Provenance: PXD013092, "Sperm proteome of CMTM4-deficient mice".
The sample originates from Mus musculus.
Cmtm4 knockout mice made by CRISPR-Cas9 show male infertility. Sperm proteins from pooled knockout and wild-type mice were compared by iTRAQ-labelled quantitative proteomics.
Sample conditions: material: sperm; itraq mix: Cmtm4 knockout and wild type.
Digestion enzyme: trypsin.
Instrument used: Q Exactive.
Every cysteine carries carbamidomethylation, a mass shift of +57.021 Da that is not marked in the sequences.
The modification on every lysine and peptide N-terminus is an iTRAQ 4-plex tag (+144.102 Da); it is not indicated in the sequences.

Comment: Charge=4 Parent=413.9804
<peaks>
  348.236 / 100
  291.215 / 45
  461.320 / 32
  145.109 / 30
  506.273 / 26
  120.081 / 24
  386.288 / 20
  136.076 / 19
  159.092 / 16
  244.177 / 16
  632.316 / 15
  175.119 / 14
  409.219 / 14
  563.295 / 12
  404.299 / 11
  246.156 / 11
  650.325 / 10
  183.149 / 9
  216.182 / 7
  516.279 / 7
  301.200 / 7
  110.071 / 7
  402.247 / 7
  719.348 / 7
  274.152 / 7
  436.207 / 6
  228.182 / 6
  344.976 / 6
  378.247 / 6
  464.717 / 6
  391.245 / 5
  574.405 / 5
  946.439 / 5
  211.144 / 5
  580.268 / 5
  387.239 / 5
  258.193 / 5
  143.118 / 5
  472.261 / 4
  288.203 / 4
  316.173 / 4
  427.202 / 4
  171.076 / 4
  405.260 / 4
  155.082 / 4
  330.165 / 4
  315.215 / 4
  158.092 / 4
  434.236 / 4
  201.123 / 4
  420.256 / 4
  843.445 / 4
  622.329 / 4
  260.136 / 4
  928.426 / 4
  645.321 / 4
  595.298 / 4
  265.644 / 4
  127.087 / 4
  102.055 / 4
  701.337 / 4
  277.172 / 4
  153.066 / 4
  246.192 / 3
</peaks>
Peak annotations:
* 291.215 = y1+
* 348.236 = y2+
* 461.320 = y3+
* 574.405 = y4+
* 244.177 = b1+
* 391.245 = b2+
* 506.273 = b3+
* 563.295 = b4+
* 650.325 = b5+
* 632.316 = b5-H2O+
* 719.348 = b6-H2O+
* 216.182 = a1+
* 622.329 = a5+
* 127.087 = internal GP-CO
* 155.082 = internal GP
* 183.149 = internal PL-CO
* 211.144 = internal PL
* 120.081 = Imm-F
* 145.109 = cleaved tag
Peptide candidates:
1. VFDGSSTSGPLLGK (99%)
Formula: C68[13C]6H121N17[15N]2O23 | Mass error: -6.0 ppm | Explained intensity: 56% | Cleavages seen: 9 of 13 | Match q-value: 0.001 | Source protein: CUB and zona pellucida-like domain-containing protein 1 (Cuzd1, P70412) | Measured neutral mass: 1651.892 Da